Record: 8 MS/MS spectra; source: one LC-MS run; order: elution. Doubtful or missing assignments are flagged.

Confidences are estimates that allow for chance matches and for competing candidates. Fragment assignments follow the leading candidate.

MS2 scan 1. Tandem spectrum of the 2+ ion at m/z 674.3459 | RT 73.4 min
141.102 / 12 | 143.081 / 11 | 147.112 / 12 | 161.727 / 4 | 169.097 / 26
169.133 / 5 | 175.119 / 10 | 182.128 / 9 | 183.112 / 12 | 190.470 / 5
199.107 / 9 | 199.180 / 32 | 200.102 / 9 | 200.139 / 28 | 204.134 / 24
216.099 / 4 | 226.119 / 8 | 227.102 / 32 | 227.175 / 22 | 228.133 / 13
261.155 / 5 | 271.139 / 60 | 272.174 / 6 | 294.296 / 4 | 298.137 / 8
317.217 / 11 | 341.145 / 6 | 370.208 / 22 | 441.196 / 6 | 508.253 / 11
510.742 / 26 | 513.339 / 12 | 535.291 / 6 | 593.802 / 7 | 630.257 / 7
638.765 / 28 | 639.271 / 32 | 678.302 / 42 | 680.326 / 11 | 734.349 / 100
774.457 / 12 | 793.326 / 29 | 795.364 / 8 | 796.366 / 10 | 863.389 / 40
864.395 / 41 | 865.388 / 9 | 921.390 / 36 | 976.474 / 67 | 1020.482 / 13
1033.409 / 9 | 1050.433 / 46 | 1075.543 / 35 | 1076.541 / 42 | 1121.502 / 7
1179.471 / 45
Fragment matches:
175.119: y1
508.253: y4
734.349: y6
863.389: y7
976.474: y8
1075.543: y9
143.081: b2
271.139: b3
370.208: b4
864.395: y7+i
1076.541: y9+i
Best match: AAQVLEPEMTTR with an M+2 precursor (confidence 0.99)
PTMs: none; Precursor neutral mass: 1346.677 Da (M+2 peak); Residues the ladder does not order: P7-E8, M9-T11

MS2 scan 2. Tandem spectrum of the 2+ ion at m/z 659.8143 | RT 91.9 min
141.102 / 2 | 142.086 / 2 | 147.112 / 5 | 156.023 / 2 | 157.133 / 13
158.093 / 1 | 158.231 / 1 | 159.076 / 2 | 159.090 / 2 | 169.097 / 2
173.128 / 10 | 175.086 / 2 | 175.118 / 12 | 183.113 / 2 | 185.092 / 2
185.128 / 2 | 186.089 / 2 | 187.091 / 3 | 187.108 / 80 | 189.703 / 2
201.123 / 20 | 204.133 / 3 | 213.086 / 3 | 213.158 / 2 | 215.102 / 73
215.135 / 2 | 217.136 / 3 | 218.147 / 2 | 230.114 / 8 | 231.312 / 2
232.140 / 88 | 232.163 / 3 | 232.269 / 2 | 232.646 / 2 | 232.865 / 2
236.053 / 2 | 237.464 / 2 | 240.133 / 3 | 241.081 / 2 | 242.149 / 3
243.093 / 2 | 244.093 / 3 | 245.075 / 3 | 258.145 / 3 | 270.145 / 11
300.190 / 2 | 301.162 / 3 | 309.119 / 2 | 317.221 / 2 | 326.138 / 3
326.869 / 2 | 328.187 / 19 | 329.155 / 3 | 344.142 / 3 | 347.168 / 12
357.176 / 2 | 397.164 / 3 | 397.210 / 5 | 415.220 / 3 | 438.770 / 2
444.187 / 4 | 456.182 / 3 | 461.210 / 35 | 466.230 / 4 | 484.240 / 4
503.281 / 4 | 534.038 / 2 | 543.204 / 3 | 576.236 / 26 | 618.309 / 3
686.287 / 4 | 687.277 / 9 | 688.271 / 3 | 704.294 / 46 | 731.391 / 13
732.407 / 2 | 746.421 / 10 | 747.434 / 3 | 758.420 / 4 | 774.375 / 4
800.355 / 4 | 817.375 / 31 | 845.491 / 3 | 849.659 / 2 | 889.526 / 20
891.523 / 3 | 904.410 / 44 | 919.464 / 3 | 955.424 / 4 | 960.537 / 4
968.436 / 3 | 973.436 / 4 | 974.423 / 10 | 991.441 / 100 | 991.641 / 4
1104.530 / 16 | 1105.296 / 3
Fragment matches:
175.118: y1
232.140: y2
347.168: y3
461.210: y4
576.236: y5
704.294: y6
817.375: y7
904.410: y8
991.441: y9
1104.530: y10
215.102: b2
328.187: b3
415.220: b4
158.093: y1-NH3
329.155: y3-H2O
444.187: y4-NH3
686.287: y6-H2O
344.142: y6-NH3^2
800.355: y7-NH3
973.436: y9-H2O
974.423: y9-NH3
397.210: b4-H2O
484.240: b5-H2O
187.108: a2
300.190: a3
173.128: int. IS-CO
183.113: int. IS-H2O
201.123: int. IS
213.158: int. VI
242.149: int. LQ
244.093: int. QD
357.176: int. LQD
Best match: DVISSLQDNN(deam)GR (confidence 0.99)
PTMs: deamidation on N10; Precursor neutral mass: 1317.614 Da; Residues the ladder does not order: D1-V2

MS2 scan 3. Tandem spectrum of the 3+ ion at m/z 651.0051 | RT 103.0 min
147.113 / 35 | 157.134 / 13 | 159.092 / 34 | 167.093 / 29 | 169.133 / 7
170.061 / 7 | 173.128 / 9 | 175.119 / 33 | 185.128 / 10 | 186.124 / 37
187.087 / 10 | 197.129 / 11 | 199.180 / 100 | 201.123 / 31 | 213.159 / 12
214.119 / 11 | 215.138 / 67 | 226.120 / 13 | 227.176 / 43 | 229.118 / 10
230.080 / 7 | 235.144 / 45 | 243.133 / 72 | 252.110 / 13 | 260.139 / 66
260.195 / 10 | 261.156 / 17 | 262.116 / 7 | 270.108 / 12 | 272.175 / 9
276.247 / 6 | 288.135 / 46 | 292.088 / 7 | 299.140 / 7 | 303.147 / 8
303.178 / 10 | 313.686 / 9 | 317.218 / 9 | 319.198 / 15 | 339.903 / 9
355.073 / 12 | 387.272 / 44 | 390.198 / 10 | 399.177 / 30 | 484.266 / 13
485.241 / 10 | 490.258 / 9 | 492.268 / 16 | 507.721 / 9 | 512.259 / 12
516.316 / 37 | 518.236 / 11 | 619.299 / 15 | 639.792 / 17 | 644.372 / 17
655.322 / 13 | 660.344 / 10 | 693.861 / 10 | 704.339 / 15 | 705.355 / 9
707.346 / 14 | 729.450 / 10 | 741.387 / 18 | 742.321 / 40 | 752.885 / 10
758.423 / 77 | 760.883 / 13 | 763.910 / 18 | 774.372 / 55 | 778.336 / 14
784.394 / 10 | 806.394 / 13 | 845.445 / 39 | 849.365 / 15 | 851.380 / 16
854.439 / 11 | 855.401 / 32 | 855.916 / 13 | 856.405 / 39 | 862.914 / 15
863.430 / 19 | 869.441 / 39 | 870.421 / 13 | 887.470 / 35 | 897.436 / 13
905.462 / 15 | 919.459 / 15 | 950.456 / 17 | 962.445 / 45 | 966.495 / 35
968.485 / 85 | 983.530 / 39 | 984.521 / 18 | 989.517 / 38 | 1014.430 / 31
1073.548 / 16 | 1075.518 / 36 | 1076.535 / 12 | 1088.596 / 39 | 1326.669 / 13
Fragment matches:
175.119: y1
387.272: y3
516.316: y4
644.372: y5
758.423: y6
983.530: y8
492.268: y8^2
1326.669: y11
760.883: y12^2
862.914: y14^2
919.459: y15^2
227.176: b2
968.485: b8
313.686: y5-H2O^2
741.387: y6-NH3
869.441: y7-NH3
966.495: y8-NH3
655.322: y11-NH3^2
774.372: b13-NH3^2
199.180: a2
399.177: int. FGH(cam)
512.259: int. LFGH(cam)
Best match: ILFGH(cam)LDDPQNQELVR (confidence 0.65) / something else (confidence 0.35)
Precursor neutral mass: 1949.993 Da

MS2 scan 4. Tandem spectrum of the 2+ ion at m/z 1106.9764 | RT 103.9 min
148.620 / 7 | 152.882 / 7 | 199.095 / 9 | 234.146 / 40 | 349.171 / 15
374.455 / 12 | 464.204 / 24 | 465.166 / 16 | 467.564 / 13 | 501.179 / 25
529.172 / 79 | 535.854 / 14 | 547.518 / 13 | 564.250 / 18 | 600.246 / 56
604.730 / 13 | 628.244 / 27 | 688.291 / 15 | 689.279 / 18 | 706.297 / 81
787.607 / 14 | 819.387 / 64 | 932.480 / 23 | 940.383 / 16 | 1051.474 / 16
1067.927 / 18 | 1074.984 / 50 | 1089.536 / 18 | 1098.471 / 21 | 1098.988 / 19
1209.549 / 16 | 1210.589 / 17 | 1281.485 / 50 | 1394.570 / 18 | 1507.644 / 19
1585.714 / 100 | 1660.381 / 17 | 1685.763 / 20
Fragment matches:
234.146: y2
349.171: y3
464.204: y4
706.297: y6
819.387: y7
932.480: y8
1281.485: b11
1394.570: b12
1507.644: b13
688.291: y6-H2O
689.279: y6-NH3
1098.471: precursor-NH3^2
Best match: DM(diox)EHVGGFDNFILNQDDSK (confidence 0.30) / something else (confidence 0.70)
Precursor neutral mass: 2211.938 Da

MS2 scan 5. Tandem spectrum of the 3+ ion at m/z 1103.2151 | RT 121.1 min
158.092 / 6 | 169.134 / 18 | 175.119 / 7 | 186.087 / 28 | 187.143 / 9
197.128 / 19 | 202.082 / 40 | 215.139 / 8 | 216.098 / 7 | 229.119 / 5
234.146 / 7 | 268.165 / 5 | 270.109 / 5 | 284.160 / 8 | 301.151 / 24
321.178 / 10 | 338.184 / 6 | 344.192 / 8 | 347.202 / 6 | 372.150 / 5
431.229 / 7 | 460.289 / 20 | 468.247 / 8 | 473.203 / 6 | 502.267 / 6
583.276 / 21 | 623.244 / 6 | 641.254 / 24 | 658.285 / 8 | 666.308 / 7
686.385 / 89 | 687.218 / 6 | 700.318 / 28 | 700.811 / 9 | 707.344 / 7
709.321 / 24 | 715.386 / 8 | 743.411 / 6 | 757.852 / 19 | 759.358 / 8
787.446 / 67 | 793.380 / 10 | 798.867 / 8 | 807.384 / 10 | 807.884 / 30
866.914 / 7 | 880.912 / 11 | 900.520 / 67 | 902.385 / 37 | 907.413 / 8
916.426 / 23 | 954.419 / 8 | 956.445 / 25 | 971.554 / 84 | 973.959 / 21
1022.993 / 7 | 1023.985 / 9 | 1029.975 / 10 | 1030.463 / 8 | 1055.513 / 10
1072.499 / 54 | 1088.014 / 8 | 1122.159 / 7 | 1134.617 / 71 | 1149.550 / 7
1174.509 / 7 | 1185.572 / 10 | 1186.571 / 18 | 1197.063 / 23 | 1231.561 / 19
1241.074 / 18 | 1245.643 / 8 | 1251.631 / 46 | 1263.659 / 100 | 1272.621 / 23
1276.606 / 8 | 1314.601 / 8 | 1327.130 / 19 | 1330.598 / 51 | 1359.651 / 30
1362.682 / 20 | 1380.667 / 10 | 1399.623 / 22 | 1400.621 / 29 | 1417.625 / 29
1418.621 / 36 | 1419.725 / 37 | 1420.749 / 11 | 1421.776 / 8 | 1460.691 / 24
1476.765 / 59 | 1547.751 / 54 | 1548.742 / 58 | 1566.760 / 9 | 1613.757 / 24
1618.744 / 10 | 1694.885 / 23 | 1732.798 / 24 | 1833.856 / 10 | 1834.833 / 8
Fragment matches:
175.119: y1
347.202: y3
460.289: y4
686.385: y6
787.446: y7
900.520: y8
971.554: y9
1134.617: y10
1263.659: y11
1419.725: y13
1476.765: y14
1694.885: y16
202.082: b2
301.151: b3
707.344: b6
1174.509: b10
1330.598: b12
1417.625: b13
709.321: b13^2
757.852: b14^2
1613.757: b15
807.384: b15^2
880.912: b16^2
916.426: b17^2
1022.993: b20^2
158.092: y1-NH3
1245.643: y11-H2O
1399.623: b13-H2O
1400.621: b13-NH3
700.318: b13-H2O^2
700.811: b13-NH3^2
798.867: b15-NH3^2
907.413: b17-H2O^2
169.134: int. PV-CO
186.087: int. AGG
187.143: int. IT-CO
197.128: int. PV
215.139: int. IT
229.119: int. VE
284.160: int. VSP
431.229: int. SPVF
1418.621: b13+i
Best match: SNVYGK(cm)NHDTGVSPVFAGGVEYAITPEIATR (confidence 0.65) / something else (confidence 0.35)
Precursor neutral mass: 3306.623 Da

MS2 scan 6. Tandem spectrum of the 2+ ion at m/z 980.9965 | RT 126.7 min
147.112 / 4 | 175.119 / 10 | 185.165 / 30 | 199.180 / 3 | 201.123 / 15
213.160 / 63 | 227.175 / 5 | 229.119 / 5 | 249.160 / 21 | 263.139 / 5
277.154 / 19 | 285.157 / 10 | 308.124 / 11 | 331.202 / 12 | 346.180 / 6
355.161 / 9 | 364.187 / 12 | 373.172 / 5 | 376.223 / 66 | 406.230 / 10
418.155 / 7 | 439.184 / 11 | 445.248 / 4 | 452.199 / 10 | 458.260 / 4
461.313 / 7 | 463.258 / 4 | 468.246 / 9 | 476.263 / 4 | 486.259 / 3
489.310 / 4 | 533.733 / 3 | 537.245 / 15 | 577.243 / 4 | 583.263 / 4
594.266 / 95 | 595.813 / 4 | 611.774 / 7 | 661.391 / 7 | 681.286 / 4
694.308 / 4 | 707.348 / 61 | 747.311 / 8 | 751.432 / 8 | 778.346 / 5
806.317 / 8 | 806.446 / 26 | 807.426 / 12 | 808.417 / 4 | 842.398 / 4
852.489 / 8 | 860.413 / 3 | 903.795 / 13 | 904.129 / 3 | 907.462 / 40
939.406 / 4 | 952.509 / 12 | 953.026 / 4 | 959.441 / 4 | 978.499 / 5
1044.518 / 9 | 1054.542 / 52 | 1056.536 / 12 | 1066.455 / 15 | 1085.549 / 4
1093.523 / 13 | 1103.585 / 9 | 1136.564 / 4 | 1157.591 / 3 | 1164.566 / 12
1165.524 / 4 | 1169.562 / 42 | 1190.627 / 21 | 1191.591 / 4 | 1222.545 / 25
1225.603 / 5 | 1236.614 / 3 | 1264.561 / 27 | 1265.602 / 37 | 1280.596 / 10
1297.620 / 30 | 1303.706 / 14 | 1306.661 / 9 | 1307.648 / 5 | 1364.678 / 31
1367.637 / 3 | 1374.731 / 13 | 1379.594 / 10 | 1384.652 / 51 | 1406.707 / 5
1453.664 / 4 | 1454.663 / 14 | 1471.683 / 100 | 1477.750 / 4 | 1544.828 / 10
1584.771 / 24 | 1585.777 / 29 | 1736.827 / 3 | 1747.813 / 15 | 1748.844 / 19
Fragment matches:
175.119: y1
537.245: y5
594.266: y6
707.348: y7
907.462: y9
1054.542: y10
1169.562: y11
1297.620: y12
1384.652: y13
1471.683: y14
1584.771: y15
213.160: b2
376.223: b3
489.310: b4
577.243: y6-NH3
1280.596: y12-NH3
1367.637: y13-NH3
1453.664: y14-H2O
1454.663: y14-NH3
1136.564: b10-H2O
1236.614: b11-NH3
185.165: a2
461.313: a4
201.123: int. LS
249.160: int. YL-CO
263.139: int. VY
277.154: int. YL
364.187: int. YLS
418.155: int. SSQD
463.258: int. VYLS
1585.777: y15+i
Best match: LVYLSSQDFTVIGGSMSR with an M+1 precursor (confidence 0.99)
PTMs: none; Precursor neutral mass: 1959.978 Da (M+1 peak); Residues the ladder does not order: L1-V2, T10-V11, G14-S17

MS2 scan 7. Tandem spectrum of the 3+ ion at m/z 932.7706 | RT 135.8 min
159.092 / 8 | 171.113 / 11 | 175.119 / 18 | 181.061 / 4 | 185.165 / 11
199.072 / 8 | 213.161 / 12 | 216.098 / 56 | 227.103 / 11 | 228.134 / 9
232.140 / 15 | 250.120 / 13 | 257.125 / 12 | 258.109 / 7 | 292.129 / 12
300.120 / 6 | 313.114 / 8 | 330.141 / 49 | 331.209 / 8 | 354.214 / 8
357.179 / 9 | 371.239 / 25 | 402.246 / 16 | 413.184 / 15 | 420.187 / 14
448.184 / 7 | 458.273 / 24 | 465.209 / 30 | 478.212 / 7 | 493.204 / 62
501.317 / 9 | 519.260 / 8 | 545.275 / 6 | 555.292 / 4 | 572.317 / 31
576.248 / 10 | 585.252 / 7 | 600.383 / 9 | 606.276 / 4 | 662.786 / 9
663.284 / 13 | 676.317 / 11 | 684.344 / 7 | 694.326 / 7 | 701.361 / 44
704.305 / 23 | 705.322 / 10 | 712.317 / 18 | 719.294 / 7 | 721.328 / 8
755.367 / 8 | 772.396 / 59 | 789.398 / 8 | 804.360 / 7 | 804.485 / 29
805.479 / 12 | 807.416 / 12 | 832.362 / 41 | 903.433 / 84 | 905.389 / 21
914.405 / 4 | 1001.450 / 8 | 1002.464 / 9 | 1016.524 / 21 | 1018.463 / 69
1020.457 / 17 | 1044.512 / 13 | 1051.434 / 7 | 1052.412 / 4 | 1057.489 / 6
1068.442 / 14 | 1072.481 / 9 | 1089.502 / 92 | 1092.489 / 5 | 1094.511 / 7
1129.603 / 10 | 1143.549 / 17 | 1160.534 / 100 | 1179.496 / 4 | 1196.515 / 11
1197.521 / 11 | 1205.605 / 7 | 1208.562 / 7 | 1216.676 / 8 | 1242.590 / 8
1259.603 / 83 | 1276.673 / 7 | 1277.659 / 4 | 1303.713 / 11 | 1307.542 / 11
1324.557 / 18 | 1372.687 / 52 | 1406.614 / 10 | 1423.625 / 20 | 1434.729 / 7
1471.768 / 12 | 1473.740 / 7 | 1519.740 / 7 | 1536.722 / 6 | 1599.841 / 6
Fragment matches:
175.119: y1
371.239: y3
458.273: y4
572.317: y5
701.361: y6
772.396: y7
903.433: y8
1018.463: y9
1089.502: y10
1160.534: y11
1259.603: y12
1372.687: y13
1471.768: y14
1599.841: y15
216.098: b2
330.141: b3
493.204: b4
719.294: b6
905.389: b7
1068.442: b8
1196.515: b9
1324.557: b10
1423.625: b11
1536.722: b12
354.214: y3-NH3
555.292: y5-NH3
755.367: y7-NH3
1001.450: y9-NH3
1072.481: y10-NH3
1242.590: y12-NH3
1143.549: y20-NH3^2
199.072: b2-NH3
313.114: b3-NH3
1307.542: b10-NH3
1406.614: b11-NH3
465.209: a4
171.113: int. VA
185.165: int. VI-CO
213.161: int. VI
227.103: int. PE
228.134: int. QV
257.125: int. QQ
258.109: int. AAD
292.129: int. YQ
357.179: int. VAAD
413.184: int. PEW
420.187: int. YQQ
478.212: int. WYQ
519.260: int. YQQV
576.248: int. YPEW
704.305: int. PEWYQ
832.362: int. PEWYQQ
159.092: W immonium
1197.521: b9+i
Best match: SQNYPEWYQQVIVAADMAENSPVR with an M+1 precursor (confidence 0.90)
PTMs: none; Precursor neutral mass: 2795.290 Da (M+1 peak); Residues the ladder does not order: S1-Q2, P5-E6, P22-V23

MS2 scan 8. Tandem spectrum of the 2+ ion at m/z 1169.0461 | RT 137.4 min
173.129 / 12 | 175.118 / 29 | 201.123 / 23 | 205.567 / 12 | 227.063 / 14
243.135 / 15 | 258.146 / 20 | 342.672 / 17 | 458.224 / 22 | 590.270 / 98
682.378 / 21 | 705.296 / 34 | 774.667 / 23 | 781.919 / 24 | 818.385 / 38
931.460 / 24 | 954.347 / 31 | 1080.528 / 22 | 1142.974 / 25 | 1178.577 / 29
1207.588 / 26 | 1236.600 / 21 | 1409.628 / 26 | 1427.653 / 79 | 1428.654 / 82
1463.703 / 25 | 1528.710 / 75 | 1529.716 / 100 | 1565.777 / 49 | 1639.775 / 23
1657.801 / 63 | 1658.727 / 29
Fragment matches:
175.118: y1
590.270: y4
705.296: y5
818.385: y6
931.460: y7
1207.588: y9
1427.653: y11
1528.710: y12
201.123: b2
258.146: b3
1409.628: y11-H2O
173.129: a2
1428.654: y11+i
1529.716: y12+i
Best match: SLGTSSFQTGYEFILDNWDR with an M+1 precursor (confidence 0.99)
PTMs: none; Precursor neutral mass: 2336.078 Da (M+1 peak); Residues the ladder does not order: S1-L2, T4-Q8, G10-Y11, E12-F13, N17-D19

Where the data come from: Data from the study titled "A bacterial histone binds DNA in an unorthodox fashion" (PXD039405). Whole cell extracts or sucrose-gradient fractions digested with LysC/trypsin (iST PreOmics kit); nano-LC C18 with DMSO/formic acid gradients; data-dependent positive mode on Q Exactive (HCD) or LTQ Orbitrap Velos (CID); MaxQuant label-free quantification. Conditions of this sample: organism: Bdellovibrio bacteriovorus; material: cells; extract: whole cell extract; method: Q Exactive, HCD, 120 min gradient. Digestion enzyme: trypsin. The spectra were recorded with HCD fragmentation.